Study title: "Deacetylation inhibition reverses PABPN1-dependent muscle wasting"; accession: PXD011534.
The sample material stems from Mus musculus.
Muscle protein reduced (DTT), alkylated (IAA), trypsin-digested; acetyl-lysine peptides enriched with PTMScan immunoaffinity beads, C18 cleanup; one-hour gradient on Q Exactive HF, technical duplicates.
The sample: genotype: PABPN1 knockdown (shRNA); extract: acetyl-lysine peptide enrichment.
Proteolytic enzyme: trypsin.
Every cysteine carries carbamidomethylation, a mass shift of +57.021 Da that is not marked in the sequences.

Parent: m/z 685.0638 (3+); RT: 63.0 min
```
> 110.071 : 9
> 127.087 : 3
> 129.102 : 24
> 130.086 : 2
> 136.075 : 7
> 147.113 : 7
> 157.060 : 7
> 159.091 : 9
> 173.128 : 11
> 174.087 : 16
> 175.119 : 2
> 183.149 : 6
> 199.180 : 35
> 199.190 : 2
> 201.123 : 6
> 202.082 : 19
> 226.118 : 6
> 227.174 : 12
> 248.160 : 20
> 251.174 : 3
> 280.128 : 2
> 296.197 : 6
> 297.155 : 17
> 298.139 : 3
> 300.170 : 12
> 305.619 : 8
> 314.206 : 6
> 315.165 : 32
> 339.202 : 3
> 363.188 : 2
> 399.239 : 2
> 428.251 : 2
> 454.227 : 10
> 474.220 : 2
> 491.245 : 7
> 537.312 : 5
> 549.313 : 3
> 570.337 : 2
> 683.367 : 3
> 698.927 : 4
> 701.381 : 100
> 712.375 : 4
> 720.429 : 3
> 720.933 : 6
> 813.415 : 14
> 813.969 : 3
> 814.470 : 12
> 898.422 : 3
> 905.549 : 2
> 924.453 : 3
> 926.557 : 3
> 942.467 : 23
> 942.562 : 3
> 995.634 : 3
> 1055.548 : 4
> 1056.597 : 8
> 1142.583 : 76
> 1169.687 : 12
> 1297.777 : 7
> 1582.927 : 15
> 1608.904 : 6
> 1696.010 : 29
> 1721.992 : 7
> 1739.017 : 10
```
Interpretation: NSILWVK[Carbamyl]LNKIPIQDTK
Assignment confidence: 60%
Precursor neutral mass: 2052.170 Da
Assigned peaks: y1 147.113 | y2 248.160 | y3 363.188 | y4 491.245 | y6 701.381 | y7 814.470 | y8 942.562 | y9 1056.597 | y10 1169.687 | y12++ 720.429 | y14 1739.017 | y15++ 926.557 | b2 202.082 | b3 315.165 | b4 428.251 | y1-H2O 129.102 | y1-NH3 130.086 | y4-NH3 474.220 | y6-H2O 683.367 | y13-NH3 1608.904 | y14-NH3 1721.992 | b3-H2O 297.155 | b3-NH3 298.139 | a2 174.087 | internal SI-CO 173.128 | internal IL-CO 199.180 | internal SI 201.123 | internal IL 227.174 | internal SIL-H2O 296.197 | internal LW 300.170 | internal SIL 314.206 | internal PIQ 339.202 | internal LWV 399.239 | internal PIQD 454.227 | internal LWVK[Carbamyl] 570.337 | imm. W 159.091